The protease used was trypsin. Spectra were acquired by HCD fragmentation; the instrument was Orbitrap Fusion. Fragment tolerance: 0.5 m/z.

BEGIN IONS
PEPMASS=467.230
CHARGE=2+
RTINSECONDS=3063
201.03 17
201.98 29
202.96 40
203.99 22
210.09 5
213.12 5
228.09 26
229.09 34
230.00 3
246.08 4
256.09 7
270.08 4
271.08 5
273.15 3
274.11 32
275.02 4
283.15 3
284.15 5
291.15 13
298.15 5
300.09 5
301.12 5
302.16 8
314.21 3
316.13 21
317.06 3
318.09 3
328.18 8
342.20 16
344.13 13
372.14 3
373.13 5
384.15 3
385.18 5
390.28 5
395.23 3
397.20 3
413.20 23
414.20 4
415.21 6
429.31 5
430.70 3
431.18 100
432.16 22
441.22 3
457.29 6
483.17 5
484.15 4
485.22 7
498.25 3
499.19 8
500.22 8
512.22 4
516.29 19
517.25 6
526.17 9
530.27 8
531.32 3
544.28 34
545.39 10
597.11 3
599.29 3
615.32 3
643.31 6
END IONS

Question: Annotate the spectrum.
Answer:
431.18  b4
202.96  b2
544.28  b5
274.11  y3-NH3
413.20  b4-H2O
432.16  b4 isotope
316.13  b3
516.29  a5
291.15  y3
545.39  b5 isotope
526.17  b5-H2O
485.22  y5-H2O
643.31  b6
390.28  y4
298.15  b3-H2O
373.13  y4-NH3
414.20  b4-H2O isotope
273.15  y3-H2O
372.14  y4-H2O

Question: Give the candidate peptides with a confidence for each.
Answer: SDLDIVSNA
Estimated probability: 99%